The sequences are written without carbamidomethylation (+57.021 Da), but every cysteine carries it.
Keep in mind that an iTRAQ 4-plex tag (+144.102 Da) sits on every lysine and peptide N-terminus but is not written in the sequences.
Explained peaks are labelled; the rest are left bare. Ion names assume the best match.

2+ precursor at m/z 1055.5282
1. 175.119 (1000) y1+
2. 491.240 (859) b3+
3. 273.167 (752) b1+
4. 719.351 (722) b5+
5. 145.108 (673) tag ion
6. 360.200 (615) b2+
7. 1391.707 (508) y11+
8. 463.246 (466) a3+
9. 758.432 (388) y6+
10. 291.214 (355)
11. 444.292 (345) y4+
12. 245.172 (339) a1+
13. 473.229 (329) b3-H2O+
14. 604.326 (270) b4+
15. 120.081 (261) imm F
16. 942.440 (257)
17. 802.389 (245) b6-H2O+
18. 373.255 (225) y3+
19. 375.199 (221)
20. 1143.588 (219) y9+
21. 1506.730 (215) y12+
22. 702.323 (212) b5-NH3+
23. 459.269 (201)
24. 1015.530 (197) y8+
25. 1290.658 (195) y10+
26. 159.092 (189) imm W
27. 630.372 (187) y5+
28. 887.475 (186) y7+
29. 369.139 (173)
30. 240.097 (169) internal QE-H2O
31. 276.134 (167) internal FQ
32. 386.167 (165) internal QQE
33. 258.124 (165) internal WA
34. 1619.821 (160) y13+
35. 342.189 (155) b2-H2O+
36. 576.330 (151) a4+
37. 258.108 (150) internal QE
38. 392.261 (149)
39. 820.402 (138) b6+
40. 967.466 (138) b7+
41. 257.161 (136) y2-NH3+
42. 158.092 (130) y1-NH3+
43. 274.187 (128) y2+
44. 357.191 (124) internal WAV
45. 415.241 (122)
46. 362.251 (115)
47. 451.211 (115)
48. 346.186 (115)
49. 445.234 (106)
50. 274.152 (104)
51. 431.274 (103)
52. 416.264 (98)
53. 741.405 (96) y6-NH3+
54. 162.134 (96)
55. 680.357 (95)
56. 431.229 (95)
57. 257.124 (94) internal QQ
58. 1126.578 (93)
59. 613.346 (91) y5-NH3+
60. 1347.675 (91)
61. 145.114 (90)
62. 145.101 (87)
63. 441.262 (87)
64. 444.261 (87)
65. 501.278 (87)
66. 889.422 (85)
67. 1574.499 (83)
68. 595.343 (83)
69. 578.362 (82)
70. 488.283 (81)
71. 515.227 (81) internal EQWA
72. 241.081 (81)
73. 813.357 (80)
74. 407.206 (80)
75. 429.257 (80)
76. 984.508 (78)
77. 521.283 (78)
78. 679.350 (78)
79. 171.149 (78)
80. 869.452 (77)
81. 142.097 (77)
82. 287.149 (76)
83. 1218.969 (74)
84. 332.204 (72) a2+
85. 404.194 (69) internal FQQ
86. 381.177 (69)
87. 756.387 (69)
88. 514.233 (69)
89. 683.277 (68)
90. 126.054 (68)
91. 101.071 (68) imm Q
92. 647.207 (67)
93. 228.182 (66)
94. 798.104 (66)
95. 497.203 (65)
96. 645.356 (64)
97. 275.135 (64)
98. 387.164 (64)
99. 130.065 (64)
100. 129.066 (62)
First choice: QSMLDTFQQEQWAVVR
Chance of being right: 0.99
Mods: only the fixed ones
Monoisotopic mass: 2109.0435 Da
Share of listed intensity explained: 69%
Cleavages seen: 15 of 15
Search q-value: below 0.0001
Organism: Mus musculus
Precursor neutral mass: 2109.042 Da
Residues whose order the peaks leave open: none

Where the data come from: The analysed material came from Mus musculus. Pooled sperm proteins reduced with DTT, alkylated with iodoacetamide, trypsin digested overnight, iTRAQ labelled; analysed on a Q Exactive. Experimental condition: material: sperm; itraq mix: Cmtm4 knockout and wild type. Digestion of the proteins employed trypsin. Instrument used: Q Exactive.